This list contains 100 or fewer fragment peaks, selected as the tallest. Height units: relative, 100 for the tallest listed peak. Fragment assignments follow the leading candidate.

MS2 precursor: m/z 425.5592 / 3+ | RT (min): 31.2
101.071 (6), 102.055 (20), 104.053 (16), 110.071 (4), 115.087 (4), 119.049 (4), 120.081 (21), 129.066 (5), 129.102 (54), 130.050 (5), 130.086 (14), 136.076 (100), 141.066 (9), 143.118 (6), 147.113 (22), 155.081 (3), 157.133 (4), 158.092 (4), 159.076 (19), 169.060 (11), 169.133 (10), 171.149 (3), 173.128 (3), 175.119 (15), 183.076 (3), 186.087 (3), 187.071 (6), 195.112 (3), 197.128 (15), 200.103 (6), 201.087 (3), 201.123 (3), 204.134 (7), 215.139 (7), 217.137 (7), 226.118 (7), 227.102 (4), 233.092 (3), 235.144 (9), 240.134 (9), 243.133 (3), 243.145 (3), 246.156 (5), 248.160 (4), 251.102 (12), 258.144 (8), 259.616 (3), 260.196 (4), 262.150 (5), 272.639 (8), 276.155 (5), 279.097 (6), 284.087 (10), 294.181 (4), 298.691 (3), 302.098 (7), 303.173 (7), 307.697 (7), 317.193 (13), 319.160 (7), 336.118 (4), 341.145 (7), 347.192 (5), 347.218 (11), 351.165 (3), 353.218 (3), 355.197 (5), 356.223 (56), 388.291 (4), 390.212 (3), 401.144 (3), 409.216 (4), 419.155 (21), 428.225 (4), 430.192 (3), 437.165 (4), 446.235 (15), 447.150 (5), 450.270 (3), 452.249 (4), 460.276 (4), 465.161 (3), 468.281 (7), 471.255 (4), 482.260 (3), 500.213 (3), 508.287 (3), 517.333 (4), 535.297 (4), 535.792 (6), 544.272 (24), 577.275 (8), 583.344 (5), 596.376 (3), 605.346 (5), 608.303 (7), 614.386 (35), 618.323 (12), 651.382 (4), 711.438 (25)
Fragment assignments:
imm. Y 136.076
y(6) 2+ 356.223
y(1)-H2O 129.102
y(5) 614.386
y(6) 711.438
y(1) 147.113
a(1) 102.055
a(2) 159.076
int VP 197.128
y(1)-NH3 130.086
int DY-CO 251.102
b(2)-H2O 169.060
y(6)-H2O 2+ 347.218
int VP-CO 169.133
b(3)-H2O 284.087
int EK-H2O 240.134
int EK 258.144
y(5) 2+ 307.697
int PEKL 468.281
b(3) 302.098
b(2) 187.071
y(9)-H2O 2+ 535.792
int DY 279.097
int PEK 355.197
b(4)-H2O 447.150
int VPP 294.181
a(4) 437.165
y(4) 517.333
int PE 227.102
int PPEK 452.249
y(3) 388.291
y(2) 260.196
int GDY 336.118
b(4) 465.161
int PP 195.112
y(5)-H2O 596.376
y(5)-H2O 2+ 298.691
First choice: EGDYVPPEKLK
Probability correct: 0.99
Monoisotopic mass: 1273.6554 Da | Intensity explained: 57% | Cleavages seen: 9 of 10 | Protein: Pescadillo homolog (PES1, O00541) | Location: 431-441 | Organism: Homo sapiens | Residues whose order the peaks leave open: E1-G2

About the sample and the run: Sample: Homo sapiens. Sample details: method: strong cation exchange fractionation; extract: strong cation exchange peptide fraction; fraction: SCX fraction 4. Enzyme: trypsin. Fragmentation = HCD.